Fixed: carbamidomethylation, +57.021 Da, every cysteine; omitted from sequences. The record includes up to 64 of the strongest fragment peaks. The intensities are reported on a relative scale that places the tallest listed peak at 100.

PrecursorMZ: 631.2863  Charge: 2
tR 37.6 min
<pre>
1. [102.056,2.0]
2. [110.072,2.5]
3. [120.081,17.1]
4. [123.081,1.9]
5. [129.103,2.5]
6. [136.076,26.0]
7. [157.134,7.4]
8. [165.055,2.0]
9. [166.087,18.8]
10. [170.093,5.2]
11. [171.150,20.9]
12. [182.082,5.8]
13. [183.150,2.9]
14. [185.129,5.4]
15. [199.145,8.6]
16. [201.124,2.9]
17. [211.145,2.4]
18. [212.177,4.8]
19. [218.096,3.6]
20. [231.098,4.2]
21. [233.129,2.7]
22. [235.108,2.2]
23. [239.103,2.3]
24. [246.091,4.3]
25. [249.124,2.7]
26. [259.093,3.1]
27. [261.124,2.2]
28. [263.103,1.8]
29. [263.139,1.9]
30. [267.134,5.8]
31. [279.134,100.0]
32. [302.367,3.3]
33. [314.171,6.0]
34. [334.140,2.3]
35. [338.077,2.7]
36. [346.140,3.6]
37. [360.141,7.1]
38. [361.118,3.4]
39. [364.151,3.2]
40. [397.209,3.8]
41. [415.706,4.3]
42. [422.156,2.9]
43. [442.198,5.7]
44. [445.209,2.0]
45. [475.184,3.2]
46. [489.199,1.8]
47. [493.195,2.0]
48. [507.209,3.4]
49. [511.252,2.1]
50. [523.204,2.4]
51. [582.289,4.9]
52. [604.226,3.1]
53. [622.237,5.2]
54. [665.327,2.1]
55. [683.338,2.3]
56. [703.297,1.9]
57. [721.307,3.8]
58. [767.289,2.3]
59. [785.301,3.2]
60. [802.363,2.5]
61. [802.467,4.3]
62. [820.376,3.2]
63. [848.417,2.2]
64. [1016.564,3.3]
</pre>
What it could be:
#1 VVDFTEEYPY, probability 99%
PTMs: none | Theoretical neutral mass: 1260.5550 Da | Mass error: +2.4 ppm | Bond coverage: 5 of 9 | Termini: one end was not made by the enzyme
Ion assignments: [(102.056, "imm. E"), (120.081, "imm. F"), (136.076, "imm. Y"), (171.150, "a2"), (182.082, "y1"), (199.145, "b2"), (231.098, "int(TE)"), (235.108, "int(DF-CO)"), (249.124, "int(FT)"), (259.093, "int(EE)"), (261.124, "y2-H2O"), (263.103, "int(DF)"), (279.134, "y2"), (314.171, "b3"), (346.140, "int(DFT-H2O)"), (360.141, "int(TEE)"), (364.151, "int(DFT)"), (422.156, "int(EEY)"), (442.198, "y3"), (493.195, "int(DFTE)"), (507.209, "int(FTEE)"), (523.204, "int(TEEY)"), (802.363, "b7-H2O"), (820.376, "b7")]

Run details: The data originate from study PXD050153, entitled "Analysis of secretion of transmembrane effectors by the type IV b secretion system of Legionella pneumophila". The sample was taken from Legionella pneumophila. Digestion protease: trypsin. Instrument: Q Exactive (fragmentation by HCD).